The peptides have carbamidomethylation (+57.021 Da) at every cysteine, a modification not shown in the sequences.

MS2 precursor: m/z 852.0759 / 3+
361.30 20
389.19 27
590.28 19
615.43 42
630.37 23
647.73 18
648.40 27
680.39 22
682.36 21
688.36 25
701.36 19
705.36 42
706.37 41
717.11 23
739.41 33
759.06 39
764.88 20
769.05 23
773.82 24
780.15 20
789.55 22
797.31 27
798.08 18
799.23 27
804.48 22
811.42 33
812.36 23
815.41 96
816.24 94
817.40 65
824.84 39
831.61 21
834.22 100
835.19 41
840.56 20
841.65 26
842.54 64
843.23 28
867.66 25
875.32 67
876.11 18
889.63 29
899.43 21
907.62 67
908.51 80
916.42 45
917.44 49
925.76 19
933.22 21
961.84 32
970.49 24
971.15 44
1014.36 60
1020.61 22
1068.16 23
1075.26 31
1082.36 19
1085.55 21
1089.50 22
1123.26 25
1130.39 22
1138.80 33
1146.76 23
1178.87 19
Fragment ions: 361.30 is a3, 389.19 is b3, 590.28 is y12++, 615.43 is b5, 630.37 is y6-H2O, 648.40 is y6, 705.36 is y7, 759.06 is b14-H2O++, 824.84 is b15++, 875.32 is b16++, 889.63 is y9-H2O, 907.62 is y9, 925.76 is b17++, 970.49 is y19++, 1020.61 is y10, 1089.50 is b9, 1178.87 is y12
Possible identities:
1. N(+0.98)CILIDDMIDTAGTITTGADALMK	0.85
2. anything else	0.15
Mods: deamidation on N1
Elemental formula: C106H180N26O40S3
Theoretical neutral mass: 2553.2012 Da
Taxon: Eubacterium limosum
Order not fixed by the main ion series: N1-I3, D6-I9, D10-A12, G13-T14, A19-K24

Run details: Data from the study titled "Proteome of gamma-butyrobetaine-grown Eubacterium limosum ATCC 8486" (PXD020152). Sample species: Eubacterium limosum. Sample conditions: strain: ATCC 8486; genome: CP019962.1; material: cells; treatment: gamma-butyrobetaine as growth substrate; dose: 50 mM; medium: defined anaerobic low salt medium. The protease here was trypsin. The measurements were made on Orbitrap Fusion. Expect fragment mass errors of up to 0.5 m/z.